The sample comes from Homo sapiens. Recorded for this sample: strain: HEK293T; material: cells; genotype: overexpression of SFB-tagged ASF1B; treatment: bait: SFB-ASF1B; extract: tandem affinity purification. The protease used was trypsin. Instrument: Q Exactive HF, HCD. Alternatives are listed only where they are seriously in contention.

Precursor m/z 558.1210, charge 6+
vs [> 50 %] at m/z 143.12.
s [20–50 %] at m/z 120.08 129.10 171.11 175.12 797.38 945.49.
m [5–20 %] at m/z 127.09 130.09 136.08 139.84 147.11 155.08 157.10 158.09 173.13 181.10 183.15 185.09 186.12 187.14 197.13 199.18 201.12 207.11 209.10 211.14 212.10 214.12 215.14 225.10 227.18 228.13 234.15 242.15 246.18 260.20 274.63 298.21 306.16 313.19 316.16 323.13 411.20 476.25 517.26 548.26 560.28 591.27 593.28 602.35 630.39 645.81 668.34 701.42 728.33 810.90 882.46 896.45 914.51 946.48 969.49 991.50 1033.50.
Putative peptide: GLQPGGAQHAATLSHSPLPAHLQQAFHDGGQSK
Certainty: 0.90
Other contenders: nothing close
Modifications: none | Monoisotopic mass: 3342.6606 Da | Matched intensity: 57% | Backbone bonds with an ion: 7 of 32 | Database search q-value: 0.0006 | From protein: Ubinuclein-2 (UBN2, Q6ZU65) | Residues: 1305-1337 | Protein's organism: Homo sapiens | Observed mass: 3342.682 Da | Order not fixed by the main ion series: G1-L2, Q3-L18, P19-F26, G29-Q31
Identified fragments: 120.08: imm(F), 127.09: internal PG-CO, 129.10: y(1)-H2O, 130.09: y(1)-NH3, 143.12: a(2), 147.11: y(1), 155.08: internal PG, 157.10: internal SP-CO, 171.11: b(2), 173.13: internal LS-CO, 183.15: internal PL-CO, 185.09: internal SP, 187.14: internal TL-CO, 197.13: internal TL-H2O, 201.12: internal LS, 209.10: internal HA, 211.14: internal PL, 212.10: internal PGG, 215.14: internal TL, 225.10: internal SH, 234.15: y(2), 242.15: internal LQ, 306.16: internal PAH, 411.20: internal PGGAQ, 476.25: y(5), 548.26: internal PGGAQH, 591.27: y(6), 728.33: y(7), 810.90: y(15) 2+